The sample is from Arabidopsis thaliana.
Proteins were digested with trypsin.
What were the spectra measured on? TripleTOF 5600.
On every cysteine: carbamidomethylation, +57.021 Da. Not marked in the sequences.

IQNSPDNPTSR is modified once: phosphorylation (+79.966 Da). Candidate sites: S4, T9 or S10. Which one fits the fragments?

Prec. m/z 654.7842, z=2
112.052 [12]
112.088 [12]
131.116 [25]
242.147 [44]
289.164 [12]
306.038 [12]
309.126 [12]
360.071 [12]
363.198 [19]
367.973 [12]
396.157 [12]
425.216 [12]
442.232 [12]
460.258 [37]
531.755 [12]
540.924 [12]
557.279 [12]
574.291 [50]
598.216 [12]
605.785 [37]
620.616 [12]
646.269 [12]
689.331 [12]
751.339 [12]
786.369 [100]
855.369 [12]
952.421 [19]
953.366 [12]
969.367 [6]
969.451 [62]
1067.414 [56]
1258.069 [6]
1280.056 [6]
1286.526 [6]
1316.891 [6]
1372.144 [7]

Looking at y4 at 460.258, y5 at 574.291 and y7 at 786.369, the match is with S4, not with T9. Localization to S4 is in line with y4 at 460.258, y5 at 574.291 and y7 at 786.369; localization to S10 is not. The modification sits at S4, so the peptide is IQNS(+79.97)PDNPTSR.

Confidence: 99%
Fragment annotation: Imm-R-NH3 112.088 | b2 242.147 | y3 363.198 | b4-H3PO4 425.216 | y4 460.258 | y5 574.291 | prec-H3PO4++ 605.785 | prec-NH3++ 646.269 | y6 689.331 | b7-H3PO4 751.339 | y7 786.369 | y8 953.366 | y9-H3PO4 969.451 | y9 1067.414